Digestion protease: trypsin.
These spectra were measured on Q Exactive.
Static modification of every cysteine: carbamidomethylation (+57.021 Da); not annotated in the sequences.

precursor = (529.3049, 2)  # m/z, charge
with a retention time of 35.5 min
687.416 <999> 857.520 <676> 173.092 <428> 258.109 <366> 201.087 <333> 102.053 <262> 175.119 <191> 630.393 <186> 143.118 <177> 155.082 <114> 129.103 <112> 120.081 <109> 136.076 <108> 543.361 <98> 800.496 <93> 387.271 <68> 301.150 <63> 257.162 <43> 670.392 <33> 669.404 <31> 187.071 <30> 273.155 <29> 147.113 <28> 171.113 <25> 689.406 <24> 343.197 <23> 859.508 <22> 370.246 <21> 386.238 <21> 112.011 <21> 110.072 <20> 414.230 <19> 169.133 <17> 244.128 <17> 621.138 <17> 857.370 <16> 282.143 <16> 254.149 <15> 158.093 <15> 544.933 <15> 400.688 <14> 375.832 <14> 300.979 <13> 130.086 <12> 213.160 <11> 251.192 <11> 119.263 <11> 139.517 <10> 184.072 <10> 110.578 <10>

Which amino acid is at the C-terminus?
Arginine [R].

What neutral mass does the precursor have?
1056.595 Da, the result of (m/z minus 1.00728) times 2.

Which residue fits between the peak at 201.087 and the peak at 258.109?
Spacing 57.022 -> glycine (G), residue mass 57.021.

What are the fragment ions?
143.118 [int. GL-CO], 158.093 [y1-NH3], 171.113 [int. GL], 173.092 [a2], 175.119 [y1], 187.071 [int. EG], 201.087 [b2], 213.160 [int. VI], 244.128 [int. SGV], 257.162 [y2-NH3], 258.109 [b3], 301.150 [int. GSGV], 370.246 [y3-NH3], 387.271 [y3], 543.361 [y5], 630.393 [y6], 669.404 [y7-H2O], 670.392 [y7-NH3], 687.416 [y7], 800.496 [y8], 857.520 [y9]

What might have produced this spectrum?
* AEGLGSGVIVR: secure

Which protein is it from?
Do family serine endopeptidase (FUT82_02860, A0A0B7GXS8, Treponema phagedenis), residues 120 to 130 (other genes whose proteins hold it: 1).

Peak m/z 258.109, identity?
m/z 258.109 corresponds to b3, i.e. the first 3 residues (AEG), charge 1+.

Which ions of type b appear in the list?
b2 and b3.